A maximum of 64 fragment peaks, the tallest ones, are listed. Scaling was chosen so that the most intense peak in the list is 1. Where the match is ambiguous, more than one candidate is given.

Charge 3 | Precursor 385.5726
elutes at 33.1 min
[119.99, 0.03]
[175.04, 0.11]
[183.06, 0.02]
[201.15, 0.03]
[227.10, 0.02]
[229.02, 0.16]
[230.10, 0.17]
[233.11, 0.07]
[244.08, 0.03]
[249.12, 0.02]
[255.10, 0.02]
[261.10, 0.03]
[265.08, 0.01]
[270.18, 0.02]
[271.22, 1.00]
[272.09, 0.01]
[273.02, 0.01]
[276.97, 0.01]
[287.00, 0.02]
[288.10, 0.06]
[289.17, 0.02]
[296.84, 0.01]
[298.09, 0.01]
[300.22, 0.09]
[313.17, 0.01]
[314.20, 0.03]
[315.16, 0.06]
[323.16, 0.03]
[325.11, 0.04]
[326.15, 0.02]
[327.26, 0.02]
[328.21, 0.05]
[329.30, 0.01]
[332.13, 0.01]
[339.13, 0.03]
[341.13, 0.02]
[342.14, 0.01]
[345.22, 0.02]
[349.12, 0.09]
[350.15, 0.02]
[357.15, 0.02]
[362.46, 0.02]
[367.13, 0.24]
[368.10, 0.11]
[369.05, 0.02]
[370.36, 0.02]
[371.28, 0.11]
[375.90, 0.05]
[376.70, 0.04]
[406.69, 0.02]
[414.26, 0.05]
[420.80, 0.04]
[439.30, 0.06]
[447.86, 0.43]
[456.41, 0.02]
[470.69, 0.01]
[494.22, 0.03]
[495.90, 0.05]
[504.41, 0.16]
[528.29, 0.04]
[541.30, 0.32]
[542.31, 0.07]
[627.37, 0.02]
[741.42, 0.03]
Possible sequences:
- FLRPINVAPK (confidence 99%)
Elemental formula: C55H91N15O12; Precursor mass error: -1.0 ppm; Matched intensity: 26%; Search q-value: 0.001; Precursor neutral mass: 1153.696 Da; Order taken from the database: R3-I5, P9-K10
Peaks accounted for: 447.86 = y8^2+, 504.41 = y9^2+, 371.28 = b6^2+, 233.11 = a2, 315.16 = y3, 414.26 = y4, 420.80 = b7^2+, 528.29 = y5, 314.20 = b5^2+, 261.10 = b2, 244.08 = y2, 741.42 = b6, 627.37 = b5, 456.41 = b8^2+, 227.10 = y2-NH3

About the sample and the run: Cleaved with trypsin. Fragmentation was carried out by CID, with LTQ Orbitrap Velos as the instrument. MS2 resolution: low (0.5 m/z tolerance).